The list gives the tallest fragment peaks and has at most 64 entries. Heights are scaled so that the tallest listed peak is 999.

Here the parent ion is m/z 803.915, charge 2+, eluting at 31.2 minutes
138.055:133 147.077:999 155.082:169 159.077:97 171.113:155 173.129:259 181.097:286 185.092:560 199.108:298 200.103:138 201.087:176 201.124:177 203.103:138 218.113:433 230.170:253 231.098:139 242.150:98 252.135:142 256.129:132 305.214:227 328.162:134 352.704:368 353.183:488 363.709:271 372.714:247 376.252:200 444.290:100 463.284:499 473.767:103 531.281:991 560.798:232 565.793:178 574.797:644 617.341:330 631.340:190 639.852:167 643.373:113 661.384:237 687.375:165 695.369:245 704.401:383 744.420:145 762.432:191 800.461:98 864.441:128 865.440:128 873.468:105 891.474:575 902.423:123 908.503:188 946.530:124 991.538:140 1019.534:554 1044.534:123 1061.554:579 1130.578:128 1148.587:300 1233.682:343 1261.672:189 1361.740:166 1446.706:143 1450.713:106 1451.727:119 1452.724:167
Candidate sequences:
  (tmtpro)-RQDLEDSLQAQ: 99%
PTMs: a TMTpro tag on the N-terminus | Elemental formula: C60[13C]7H112N18[15N]2O25 | Matched intensity: 43% | Backbone bonds with an ion: 7 of 10 | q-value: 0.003 | Neutral mass: 1605.815 Da | Peptide ends: one end was not made by the enzyme | Order not shown by the fragments: R1-D3, L4-E5
Interpreted peaks: y_1 = 147.077, y_2-H2O = 200.103, y_2-NH3 = 201.087, y_2 = 218.113, intact tag = 305.214, y_3-H2O = 328.162, b_5 2+ = 473.767, b_6 2+ = 531.281, b_7-H2O 2+ = 565.793, b_7 2+ = 574.797, b_8 2+ = 631.340, b_3-NH3 = 687.375, b_9 2+ = 695.369, b_3 = 704.401, b_4-NH3 = 800.461, b_5 = 946.530, b_6-NH3 = 1044.534, b_6 = 1061.554, b_7-H2O = 1130.578, b_7 = 1148.587, a_8 = 1233.682, b_8 = 1261.672

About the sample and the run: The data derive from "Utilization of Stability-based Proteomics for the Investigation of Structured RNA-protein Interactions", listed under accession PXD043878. Sample species: Homo sapiens. Sample conditions: strain: LNCaP; material: nuclear lysate. Protein cleavage by trypsin. Precursors were fragmented using HCD; instrument: Orbitrap Exploris 480.